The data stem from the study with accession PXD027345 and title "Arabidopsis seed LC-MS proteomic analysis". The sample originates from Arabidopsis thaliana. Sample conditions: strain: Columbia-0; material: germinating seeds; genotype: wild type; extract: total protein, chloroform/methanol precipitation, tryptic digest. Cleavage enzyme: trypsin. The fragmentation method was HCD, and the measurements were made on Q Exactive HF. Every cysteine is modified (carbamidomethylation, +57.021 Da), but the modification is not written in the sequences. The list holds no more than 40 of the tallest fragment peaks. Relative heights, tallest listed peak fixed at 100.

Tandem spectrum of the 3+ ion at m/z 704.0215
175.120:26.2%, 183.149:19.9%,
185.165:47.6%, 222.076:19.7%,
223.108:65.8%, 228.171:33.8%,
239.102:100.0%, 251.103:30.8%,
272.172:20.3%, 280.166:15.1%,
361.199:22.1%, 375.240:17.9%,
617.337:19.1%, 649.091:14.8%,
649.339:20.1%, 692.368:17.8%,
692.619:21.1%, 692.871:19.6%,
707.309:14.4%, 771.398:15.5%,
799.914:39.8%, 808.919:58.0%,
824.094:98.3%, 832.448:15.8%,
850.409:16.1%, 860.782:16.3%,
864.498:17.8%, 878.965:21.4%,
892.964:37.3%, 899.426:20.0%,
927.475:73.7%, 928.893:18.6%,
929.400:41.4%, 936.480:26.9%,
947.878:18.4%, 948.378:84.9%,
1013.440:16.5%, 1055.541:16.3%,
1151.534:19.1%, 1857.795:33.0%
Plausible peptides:
1. VKFNTLETTLTHSSGPASYG, good, 90%
Mods: none
Calculated monoisotopic mass: 2109.0378 Da
Mass error: +2.3 ppm
Intensity explained: 32%
Neutral mass: 2109.043 Da
Cleavage: one end was not made by the enzyme
Peaks accounted for: 228.171: b(2), 239.102: y(2), 375.240: b(3), 771.398: b(14)-H2O++, 799.914: b(15)-H2O++, 808.919: b(15)++, 892.964: b(17)++, 927.475: b(18)-H2O++, 936.480: b(18)++